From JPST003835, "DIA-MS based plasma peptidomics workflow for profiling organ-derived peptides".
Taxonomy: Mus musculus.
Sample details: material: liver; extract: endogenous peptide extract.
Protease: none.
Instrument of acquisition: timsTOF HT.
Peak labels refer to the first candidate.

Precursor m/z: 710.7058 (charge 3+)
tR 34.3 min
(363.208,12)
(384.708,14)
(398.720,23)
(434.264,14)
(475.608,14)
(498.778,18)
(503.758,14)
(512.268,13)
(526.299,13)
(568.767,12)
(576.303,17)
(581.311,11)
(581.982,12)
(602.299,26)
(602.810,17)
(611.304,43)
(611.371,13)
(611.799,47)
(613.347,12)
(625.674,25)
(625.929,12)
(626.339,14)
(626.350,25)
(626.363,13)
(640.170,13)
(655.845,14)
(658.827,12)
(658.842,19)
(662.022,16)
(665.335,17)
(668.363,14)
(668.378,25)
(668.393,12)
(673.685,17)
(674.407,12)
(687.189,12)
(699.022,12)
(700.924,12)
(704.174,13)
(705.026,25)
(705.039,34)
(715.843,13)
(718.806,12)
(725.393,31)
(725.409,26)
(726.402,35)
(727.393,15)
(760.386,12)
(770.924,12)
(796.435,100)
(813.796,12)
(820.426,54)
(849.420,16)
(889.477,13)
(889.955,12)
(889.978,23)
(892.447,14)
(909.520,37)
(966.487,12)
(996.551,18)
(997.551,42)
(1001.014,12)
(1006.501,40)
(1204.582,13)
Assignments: 434.264 (y4) | 668.378 (y6 +PH) | 725.393 (y7 +G) | 363.208 (y7++) | 796.435 (y8 +A) | 398.720 (y8++) | 909.520 (y9 +L) | 996.551 (y10 +S) | 498.778 (y10++) | 655.845 (y12++ +WQ) | 889.477 (y16++) | 625.674 (y17+++ +P) | 820.426 (b8) | 1006.501 (b9 +W) | 503.758 (b9++) | 611.304 (b11++ +QS) | 892.447 (b17++) | 1204.582 (b11-NH3) | 602.299 (b11-H2O++) | 658.842 (b12-H2O++) | 705.026 (p-NH3+++) | 889.978 (y16++ isotope)
Candidates:
1. [Gln->pyro-Glu]-QGSPPLKEWQSLAGPHSSKL - near certain, 99%
Molecular formula: C96H148N26O29 | Mass error: +2.4 ppm | Explained intensity: 47% | Bond coverage: 11 of 19 | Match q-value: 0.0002 | From protein: Peroxisomal bifunctional enzyme (Ehhadh, Q9DBM2) | Residues whose order the peaks leave open: Q1-S3, P5-E8, P15-H16, S18-L20